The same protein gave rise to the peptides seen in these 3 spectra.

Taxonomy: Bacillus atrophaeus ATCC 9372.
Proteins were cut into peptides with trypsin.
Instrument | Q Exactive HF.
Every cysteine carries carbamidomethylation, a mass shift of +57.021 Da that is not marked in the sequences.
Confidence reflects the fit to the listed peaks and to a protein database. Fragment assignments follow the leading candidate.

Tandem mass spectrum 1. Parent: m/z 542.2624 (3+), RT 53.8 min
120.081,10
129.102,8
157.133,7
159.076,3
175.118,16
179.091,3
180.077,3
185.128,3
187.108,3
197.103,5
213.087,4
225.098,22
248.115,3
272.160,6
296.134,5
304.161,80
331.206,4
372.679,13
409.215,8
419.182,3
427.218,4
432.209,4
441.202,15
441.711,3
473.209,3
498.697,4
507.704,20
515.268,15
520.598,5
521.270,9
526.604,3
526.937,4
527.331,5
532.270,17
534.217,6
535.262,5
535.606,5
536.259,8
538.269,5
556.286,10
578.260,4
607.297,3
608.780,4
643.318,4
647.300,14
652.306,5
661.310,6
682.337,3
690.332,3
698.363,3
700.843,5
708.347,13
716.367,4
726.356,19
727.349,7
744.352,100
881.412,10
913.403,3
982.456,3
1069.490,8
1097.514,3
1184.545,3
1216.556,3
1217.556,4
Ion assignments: 744.352 = y6 | 304.161 = y2 | 225.098 = b2 | 726.356 = b7-H2O | 532.270 = y4 | 175.118 = y1 | 647.300 = y5 | 372.679 = y6(2+) | 556.286 = b5 | 120.081 = imm(F) | 409.215 = b4 | 1069.490 = y9 | 536.259 = precursor-H2O(3+) | 157.133 = internal-AL-CO | 661.310 = b12(2+) | 272.160 = internal-SAL | 296.134 = b3 | 652.306 = b12-H2O(2+) | 700.843 = y12(2+) | 197.103 = a2 | 608.780 = y10(2+) | 643.318 = b6 | 432.209 = b8-H2O(2+) | 213.087 = internal-PD | 473.209 = internal-FSTH | 982.456 = y8 | 185.128 = internal-AL | 159.076 = internal-SA | 1216.556 = y10
Putative peptide: HSALFSTHPDLDER (prob. 99%)

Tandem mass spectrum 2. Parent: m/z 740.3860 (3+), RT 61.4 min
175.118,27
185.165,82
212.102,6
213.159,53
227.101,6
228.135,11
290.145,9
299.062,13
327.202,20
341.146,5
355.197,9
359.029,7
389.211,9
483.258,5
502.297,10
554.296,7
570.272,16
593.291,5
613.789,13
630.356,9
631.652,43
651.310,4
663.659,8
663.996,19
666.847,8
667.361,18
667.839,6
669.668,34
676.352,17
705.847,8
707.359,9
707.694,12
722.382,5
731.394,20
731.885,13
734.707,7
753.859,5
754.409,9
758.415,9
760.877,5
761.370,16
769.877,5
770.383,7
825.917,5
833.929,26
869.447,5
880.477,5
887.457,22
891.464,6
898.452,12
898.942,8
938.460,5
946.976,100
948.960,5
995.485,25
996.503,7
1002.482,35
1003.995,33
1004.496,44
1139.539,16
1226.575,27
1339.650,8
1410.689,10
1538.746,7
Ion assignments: 946.976 = y16(2+) | 185.165 = a2 | 213.159 = b2 | 1004.496 = y17(2+) isotope | 631.652 = y16(3+) | 1002.482 = y8 | 669.668 = y17(3+) | 1003.995 = y17(2+) | 1226.575 = y10 | 175.118 = y1 | 833.929 = y14(2+) | 995.485 = y17-NH3(2+) | 887.457 = y7 | 327.202 = b3 | 1139.539 = y9 | 761.370 = y13-NH3(2+) | 570.272 = y9(2+) | 613.789 = y10(2+) | 707.694 = y18(3+) isotope | 898.452 = y15(2+) | 228.135 = internal-LN | 1410.689 = y12 | 502.297 = y4 | 630.356 = y5 | 758.415 = y6 | 355.197 = internal-PEK | 290.145 = y2 | 389.211 = y3 | 707.359 = y18(3+) | 1339.650 = y11 | 705.847 = y12(2+) | 666.847 = b12(2+) | 734.707 = precursor-NH3(3+) | 1538.746 = y13 | 770.383 = y13(2+) isotope | 212.102 = internal-NP | 227.101 = internal-PE | 938.460 = y16-NH3(2+) | 880.477 = b8 | 760.877 = y13-H2O(2+) | 769.877 = y13(2+) | 483.258 = internal-PEKQ | 341.146 = internal-NPE | 869.447 = y7-H2O
Putative peptide: VLNPEKQALSHDEQQLVDR (prob. 99%)

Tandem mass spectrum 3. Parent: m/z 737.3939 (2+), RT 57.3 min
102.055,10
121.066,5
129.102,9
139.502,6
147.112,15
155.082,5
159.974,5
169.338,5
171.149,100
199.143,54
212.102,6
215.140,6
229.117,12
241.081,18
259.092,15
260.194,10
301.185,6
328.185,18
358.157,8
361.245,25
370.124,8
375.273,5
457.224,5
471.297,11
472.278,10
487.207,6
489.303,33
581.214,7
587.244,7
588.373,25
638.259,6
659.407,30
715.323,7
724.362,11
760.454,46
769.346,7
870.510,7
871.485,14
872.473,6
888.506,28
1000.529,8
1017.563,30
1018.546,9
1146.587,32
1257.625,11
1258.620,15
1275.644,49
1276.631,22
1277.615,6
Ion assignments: 171.149 = a2 | 199.143 = b2 | 1275.644 = y11 | 760.454 = y7 | 489.303 = y4 | 1146.587 = y10 | 659.407 = y6 | 1017.563 = y9 | 888.506 = y8 | 588.373 = y5 | 361.245 = y3 | 328.185 = b3 | 241.081 = internal-EE-H2O | 1258.620 = y11-NH3 | 147.112 = y1 | 259.092 = internal-EE | 871.485 = y8-NH3 | 229.117 = internal-VE | 471.297 = y4-H2O | 1257.625 = y11-H2O | 472.278 = y4-NH3 | 102.055 = imm(E) | 260.194 = y2 | 129.102 = y1-H2O | 358.157 = internal-VEE | 1000.529 = y9-NH3 | 870.510 = y8-H2O | 215.140 = internal-TL | 457.224 = b4
Putative peptide: VVEEEQTAVQTLK (prob. 99%)

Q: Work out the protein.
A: Protease HtpX homolog (htpX, A0ABM5LVH3).

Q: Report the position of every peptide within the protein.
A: VLNPEKQALSHDEQQLVDR (78-96), VVEEEQTAVQTLK (260-272), HSALFSTHPDLDER (278-291).

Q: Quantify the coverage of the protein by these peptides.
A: 46 of 298 residues (15%).